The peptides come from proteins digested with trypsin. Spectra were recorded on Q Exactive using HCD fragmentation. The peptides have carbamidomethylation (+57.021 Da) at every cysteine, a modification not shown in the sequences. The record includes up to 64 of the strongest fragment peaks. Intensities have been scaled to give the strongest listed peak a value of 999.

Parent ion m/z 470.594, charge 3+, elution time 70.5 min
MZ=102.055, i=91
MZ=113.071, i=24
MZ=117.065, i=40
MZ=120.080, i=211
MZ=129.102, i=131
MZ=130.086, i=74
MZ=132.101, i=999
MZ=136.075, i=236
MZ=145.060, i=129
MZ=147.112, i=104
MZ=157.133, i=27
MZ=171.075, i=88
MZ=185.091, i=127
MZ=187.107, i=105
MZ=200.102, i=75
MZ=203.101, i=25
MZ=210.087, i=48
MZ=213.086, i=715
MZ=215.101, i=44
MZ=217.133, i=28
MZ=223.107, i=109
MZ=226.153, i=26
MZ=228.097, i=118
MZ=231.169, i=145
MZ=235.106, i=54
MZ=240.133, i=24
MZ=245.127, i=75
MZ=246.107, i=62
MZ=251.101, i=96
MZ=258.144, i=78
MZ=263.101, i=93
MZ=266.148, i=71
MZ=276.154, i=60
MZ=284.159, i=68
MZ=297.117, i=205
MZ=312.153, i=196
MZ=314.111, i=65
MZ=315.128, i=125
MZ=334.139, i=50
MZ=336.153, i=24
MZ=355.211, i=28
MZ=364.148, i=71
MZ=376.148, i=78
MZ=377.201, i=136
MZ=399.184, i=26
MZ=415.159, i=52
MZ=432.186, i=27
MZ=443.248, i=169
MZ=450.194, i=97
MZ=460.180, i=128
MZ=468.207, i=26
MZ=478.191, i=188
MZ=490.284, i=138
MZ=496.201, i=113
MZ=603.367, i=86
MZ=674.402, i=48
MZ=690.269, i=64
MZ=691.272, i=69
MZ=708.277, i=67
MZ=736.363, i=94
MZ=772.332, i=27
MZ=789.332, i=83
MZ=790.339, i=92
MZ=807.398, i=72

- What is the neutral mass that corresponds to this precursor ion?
  It comes to 1408.760 Da, via (m/z − 1.00728) × 3.

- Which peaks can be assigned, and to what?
  imm F = 120.080; y4+ = 490.284; y3+ = 377.201; y1-H2O+ = 129.102; y1+ = 147.112; b6+ = 736.363; imm E = 102.055; y5+ = 603.367; y2-H2O+ = 258.144; y1-NH3+ = 130.086; b7+ = 807.398; y2+ = 276.154; y6+ = 674.402; b3-H2O+ = 355.211; b2+ = 226.153

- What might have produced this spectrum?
  KPFFSEALLTEK
Confidence in the match: 99%

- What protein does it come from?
  BMA-UNC-44, isoform h (Bma-unc-44, A0A0J9XLP7), residues 1449 to 1460 (other genes whose proteins hold it: 3).

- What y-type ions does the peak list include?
  y1, y2, y3, y4, y5 and y6.